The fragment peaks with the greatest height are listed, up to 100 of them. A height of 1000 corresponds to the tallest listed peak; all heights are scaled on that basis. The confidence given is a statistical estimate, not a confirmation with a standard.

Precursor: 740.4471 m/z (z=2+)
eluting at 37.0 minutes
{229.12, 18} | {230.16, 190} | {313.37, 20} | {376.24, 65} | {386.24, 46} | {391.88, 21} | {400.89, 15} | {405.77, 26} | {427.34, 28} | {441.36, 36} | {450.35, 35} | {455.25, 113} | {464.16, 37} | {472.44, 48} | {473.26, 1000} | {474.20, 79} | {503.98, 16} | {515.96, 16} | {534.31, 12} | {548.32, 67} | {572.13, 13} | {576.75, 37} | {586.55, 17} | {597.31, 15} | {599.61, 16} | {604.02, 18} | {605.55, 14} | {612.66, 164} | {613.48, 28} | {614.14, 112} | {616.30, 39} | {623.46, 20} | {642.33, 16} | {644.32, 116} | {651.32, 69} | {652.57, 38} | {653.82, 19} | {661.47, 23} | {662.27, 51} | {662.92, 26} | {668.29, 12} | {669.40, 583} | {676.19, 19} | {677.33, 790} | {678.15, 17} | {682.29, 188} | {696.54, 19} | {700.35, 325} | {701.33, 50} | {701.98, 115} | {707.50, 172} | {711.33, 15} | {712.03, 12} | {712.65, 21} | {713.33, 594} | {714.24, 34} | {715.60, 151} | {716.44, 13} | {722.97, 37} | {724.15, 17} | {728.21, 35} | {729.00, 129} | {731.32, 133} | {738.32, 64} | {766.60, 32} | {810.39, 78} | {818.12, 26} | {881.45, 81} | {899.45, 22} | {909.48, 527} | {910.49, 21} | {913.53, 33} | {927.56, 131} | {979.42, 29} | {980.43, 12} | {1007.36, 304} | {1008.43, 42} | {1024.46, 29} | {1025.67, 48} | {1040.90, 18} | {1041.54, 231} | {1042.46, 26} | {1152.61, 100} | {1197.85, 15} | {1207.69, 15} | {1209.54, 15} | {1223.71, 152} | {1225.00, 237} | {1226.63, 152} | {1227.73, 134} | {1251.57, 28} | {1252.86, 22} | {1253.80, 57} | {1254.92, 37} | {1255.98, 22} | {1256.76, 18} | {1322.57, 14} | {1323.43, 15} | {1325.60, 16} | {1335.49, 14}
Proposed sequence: (+229.16)-GK(+229.16)S(+79.97)PVPK(+229.16) [confident, 99%]
Modifications: a TMT 6/10/11-plex tag on the N-terminus, a TMT 6/10/11-plex tag on K2, phosphorylation on S3 and a TMT 6/10/11-plex tag on K7; Calculated mass: 1478.8831 Da; Mass error: -2.3 ppm; Matched intensity: 44%; Bonds covered: 4 of 6; Protein match: Neurofilament medium polypeptide (NEFM, P07197)
Peak assignments: 376.24 = y1 | 405.77 = b4-H3PO4(2+) | 455.25 = y2-H2O or b5-H3PO4(2+) | 473.26 = y2 | 474.20 = y2 M+1 | 548.32 = y6-H3PO4(2+) | 616.30 = a2 | 644.32 = b2 | 651.32 = y4-H2O | 669.40 = y4 | 713.33 = b3-H3PO4 | 714.24 = b3-H3PO4 M+1 | 731.32 = parent-H2O(2+) | 738.32 = y5-H3PO4 | 810.39 = b4-H3PO4 | 909.48 = b5-H3PO4 | 910.49 = b5-H3PO4 M+1 | 1007.36 = b5 | 1008.43 = b5 M+1

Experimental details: The origin of the sample is Homo sapiens. Sample details: strain: HEK293T; material: cells; extract: phosphopeptide enrichment (Fe-NTA); fraction: 1. Digest: trypsin. For these measurements the instrument was Orbitrap Fusion Lumos and fragmentation was done by CID. The fragment scans are low resolution (about ±0.5 m/z).